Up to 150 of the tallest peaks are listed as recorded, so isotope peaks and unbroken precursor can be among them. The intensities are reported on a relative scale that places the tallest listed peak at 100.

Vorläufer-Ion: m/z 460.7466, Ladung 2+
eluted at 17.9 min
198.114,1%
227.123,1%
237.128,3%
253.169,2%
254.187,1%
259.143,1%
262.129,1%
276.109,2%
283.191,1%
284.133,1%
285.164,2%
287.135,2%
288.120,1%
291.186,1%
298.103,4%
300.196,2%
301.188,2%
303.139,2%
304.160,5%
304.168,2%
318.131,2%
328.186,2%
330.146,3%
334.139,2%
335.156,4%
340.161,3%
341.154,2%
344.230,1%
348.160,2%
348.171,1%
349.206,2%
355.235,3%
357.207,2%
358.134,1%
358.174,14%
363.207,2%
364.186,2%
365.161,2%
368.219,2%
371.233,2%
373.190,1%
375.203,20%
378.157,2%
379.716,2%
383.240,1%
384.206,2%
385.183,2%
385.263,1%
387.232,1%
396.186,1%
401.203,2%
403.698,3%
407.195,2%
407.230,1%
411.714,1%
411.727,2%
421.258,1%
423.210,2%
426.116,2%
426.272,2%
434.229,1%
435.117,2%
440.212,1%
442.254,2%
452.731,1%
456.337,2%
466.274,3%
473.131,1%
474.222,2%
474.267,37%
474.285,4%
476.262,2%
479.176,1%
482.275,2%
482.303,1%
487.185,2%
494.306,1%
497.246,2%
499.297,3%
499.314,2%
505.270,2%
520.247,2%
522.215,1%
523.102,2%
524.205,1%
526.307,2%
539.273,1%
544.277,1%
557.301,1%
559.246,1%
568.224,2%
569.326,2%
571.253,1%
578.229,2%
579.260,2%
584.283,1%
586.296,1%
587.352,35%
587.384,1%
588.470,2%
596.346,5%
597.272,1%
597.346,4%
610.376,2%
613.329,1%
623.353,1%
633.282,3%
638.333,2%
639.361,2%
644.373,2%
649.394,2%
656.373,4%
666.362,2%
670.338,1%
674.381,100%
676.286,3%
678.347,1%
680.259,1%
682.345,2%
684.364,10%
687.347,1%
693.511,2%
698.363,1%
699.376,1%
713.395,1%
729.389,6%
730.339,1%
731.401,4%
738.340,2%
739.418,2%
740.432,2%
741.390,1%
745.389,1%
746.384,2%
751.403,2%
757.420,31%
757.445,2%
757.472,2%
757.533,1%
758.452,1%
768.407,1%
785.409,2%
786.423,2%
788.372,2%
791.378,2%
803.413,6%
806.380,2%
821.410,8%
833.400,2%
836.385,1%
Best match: VM[Oxidation]SLVAER
Estimated probability: 99%
Also possible: nothing close
Modified residues: oxidation on M2 | Theoretical neutral mass: 919.4797 Da | Mass error: -1.1 ppm | Matched intensity: 52% | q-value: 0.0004 | Precursor neutral mass: 919.479 Da
Fragment annotation:
674.381  y6+
474.267  y4+
587.352  y5+
757.420  y7-CH4SO+
375.203  y3+
358.174  y3-NH3+
821.410  y7+
803.413  y7-H2O+
304.160  y2+
656.373  y6-H2O+
330.146  M[Oxidation]SL-H2O internal
334.139  b3+
348.160  M[Oxidation]SL internal
287.135  y2-NH3+
746.384  b7+

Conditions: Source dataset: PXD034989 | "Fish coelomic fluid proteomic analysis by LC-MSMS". Protease used: trypsin. Note that the instrument was timsTOF Pro.